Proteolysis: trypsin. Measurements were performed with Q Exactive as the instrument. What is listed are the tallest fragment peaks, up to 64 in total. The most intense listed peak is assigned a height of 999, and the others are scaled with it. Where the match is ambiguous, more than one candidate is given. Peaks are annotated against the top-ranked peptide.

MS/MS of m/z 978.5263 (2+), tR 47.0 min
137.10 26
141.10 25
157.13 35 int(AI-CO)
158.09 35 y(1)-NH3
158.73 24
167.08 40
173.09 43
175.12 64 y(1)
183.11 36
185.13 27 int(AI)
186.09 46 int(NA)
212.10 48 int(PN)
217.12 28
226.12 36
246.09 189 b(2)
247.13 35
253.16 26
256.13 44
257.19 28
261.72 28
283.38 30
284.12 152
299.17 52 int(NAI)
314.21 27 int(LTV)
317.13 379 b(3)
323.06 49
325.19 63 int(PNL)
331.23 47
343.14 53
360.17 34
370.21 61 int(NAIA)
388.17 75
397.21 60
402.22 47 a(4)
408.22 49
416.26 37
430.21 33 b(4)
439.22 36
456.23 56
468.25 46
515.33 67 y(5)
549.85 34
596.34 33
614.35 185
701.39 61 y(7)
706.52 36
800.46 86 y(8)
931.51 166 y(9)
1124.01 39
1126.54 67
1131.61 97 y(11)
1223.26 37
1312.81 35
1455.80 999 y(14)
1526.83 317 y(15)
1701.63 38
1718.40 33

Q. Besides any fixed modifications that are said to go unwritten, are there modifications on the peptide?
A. Negative.

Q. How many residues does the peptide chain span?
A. Peptide length = 19 residues.

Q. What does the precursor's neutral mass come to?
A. Neutral mass = 2 × (m/z − 1.00728) = 1955.038 Da.

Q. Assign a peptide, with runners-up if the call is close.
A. MNAIAPNLTVMVGELVGAR, probability 99%

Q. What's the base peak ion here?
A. m/z 1455.80 represents y(14), namely the last 14 residues (PNLTVMVGELVGAR), charge 1+.

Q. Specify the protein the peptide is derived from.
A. Nop domain-containing protein (LOC112288739, A0A2K1JUQ8, Physcomitrium patens), residues 277 to 295 (not unique: other genes encoding it, 1).

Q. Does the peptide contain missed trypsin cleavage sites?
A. Zero missed sites.